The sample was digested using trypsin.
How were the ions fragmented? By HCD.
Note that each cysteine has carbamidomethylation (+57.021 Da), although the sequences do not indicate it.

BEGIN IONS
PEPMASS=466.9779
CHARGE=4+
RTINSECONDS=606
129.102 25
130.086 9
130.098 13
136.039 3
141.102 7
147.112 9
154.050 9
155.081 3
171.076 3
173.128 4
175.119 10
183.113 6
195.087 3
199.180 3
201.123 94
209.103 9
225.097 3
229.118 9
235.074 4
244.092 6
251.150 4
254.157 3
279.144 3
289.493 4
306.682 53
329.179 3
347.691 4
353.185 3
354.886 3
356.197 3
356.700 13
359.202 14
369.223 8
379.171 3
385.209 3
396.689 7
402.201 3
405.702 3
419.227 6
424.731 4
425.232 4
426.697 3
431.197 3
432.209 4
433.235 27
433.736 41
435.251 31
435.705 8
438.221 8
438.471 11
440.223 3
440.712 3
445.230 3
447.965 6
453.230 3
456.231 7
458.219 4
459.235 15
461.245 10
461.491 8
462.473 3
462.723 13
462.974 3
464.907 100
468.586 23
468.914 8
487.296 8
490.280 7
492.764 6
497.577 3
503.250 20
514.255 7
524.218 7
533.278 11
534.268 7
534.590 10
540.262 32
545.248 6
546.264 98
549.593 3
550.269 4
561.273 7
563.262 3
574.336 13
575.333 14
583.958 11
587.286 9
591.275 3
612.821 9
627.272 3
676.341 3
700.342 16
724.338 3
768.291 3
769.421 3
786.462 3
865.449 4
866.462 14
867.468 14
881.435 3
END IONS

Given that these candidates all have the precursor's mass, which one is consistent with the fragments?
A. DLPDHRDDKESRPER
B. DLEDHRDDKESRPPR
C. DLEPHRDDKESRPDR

B, i.e. DLEDHRDDKESRPPR.

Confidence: confident, 99%
Annotation: y11^3 = 464.907, y13^3 = 546.264, a2 = 201.123, y5^2 = 306.682, y7^2 = 435.251, y12^3 = 503.250, p-17^4 = 462.723, y14^4 iso1 = 438.471, y14^3 = 583.958, y1 = 175.119, b2 = 229.118, y14^4 = 438.221, y3 = 369.223, int. DHRD = 524.218, y8^2 = 492.764, p-17^4 iso1 = 462.974, p-18^4 = 462.473, b10^2 = 627.272